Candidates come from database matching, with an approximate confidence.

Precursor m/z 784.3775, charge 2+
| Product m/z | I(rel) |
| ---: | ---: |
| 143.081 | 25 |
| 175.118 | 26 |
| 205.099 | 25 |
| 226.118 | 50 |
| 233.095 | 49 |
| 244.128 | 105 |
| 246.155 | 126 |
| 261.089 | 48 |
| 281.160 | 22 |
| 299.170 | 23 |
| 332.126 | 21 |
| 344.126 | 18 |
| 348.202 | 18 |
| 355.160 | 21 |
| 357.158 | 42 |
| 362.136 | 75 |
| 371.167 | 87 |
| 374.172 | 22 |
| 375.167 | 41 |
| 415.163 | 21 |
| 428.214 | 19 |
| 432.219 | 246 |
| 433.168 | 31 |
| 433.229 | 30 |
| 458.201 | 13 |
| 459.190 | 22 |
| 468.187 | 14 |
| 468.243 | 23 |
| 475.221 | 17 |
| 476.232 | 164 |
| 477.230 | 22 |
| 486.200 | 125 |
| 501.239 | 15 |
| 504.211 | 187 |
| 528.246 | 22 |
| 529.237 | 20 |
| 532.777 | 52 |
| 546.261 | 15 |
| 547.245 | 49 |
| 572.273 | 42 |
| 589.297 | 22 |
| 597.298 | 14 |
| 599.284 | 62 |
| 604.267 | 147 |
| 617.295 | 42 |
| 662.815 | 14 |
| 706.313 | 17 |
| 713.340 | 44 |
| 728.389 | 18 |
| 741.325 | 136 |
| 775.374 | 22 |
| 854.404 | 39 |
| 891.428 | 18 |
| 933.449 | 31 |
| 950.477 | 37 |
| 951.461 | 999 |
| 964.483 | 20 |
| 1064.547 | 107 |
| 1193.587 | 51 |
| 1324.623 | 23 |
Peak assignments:
m/z 175.118: y1 +R
m/z 246.155: y2 +A
m/z 432.219: y4 +GE
m/z 547.245: y5 +N[+0.9840]
m/z 604.267: y6 +G
m/z 741.325: y7 +H
m/z 371.167: y7++
m/z 854.404: y8 +I
m/z 951.461: y9 +P
m/z 476.232: y9++
m/z 1064.547: y10 +I
m/z 532.777: y10++
m/z 1193.587: y11 +E
m/z 597.298: y11++
m/z 1324.623: y12 +M
m/z 662.815: y12++
m/z 713.340: y13++ +T
m/z 143.081: b2 +AA
m/z 244.128: b3 +T
m/z 375.167: b4 +M
m/z 504.211: b5 +E
m/z 617.295: b6 +I
m/z 964.483: b9 +PIH
m/z 529.237: y5-H2O
m/z 933.449: y9-H2O
m/z 226.118: b3-H2O
m/z 357.158: b4-H2O
m/z 486.200: b5-H2O
m/z 599.284: b6-H2O
m/z 589.297: a6
m/z 775.374: precursor-H2O++
m/z 205.099: int(TM-CO)
m/z 233.095: int(TM)
m/z 261.089: int(ME)
m/z 344.126: int(TME-H2O)
m/z 348.202: int(PIH)
m/z 362.136: int(TME)
m/z 374.172: int(MEI)
m/z 475.221: int(TMEI)
Candidate sequences: {"AATMEIPIHGN[+0.9840]GEAR": "firm, 99%"}
Formula: C65H106N20O23S; Calculated monoisotopic mass: 1566.7460 Da; Precursor mass error: -3.6 ppm; Protein's organism: Homo sapiens; Order not shown by the fragments: G12-E13

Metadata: The sample was sourced from Homo sapiens. The digesting enzyme was trypsin. Method used for fragmentation: HCD.